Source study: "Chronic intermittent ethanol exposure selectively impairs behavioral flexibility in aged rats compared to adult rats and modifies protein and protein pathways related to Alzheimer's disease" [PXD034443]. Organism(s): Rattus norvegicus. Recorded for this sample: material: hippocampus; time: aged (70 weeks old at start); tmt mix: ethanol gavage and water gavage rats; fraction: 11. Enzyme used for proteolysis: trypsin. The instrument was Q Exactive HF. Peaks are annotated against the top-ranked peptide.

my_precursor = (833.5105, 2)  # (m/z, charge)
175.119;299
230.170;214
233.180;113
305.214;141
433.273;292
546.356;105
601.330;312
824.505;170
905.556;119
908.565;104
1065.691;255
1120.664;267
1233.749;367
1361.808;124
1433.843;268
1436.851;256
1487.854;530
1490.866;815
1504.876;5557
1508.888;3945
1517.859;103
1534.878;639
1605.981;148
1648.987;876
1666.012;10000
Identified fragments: 175.119 -> y1, 601.330 -> y5, 1120.664 -> y7, 1233.749 -> y8, 433.273 -> b1, 546.356 -> b2, 1065.691 -> b4, 824.505 -> p-H2O++, 1666.012 -> p, 305.214 -> intact tag
Ranked matches:
1. (+304.21)-QLSK(+304.21)PLSER (0.90)
PTMs: a TMTpro tag on the N-terminus and a TMTpro tag on K4 | Precursor error: -0.4 ppm | Share of listed intensity explained: 47% | From protein: Phosphofurin acidic cluster sorting protein 1 (Pacs1, O88588) | Location: 515-523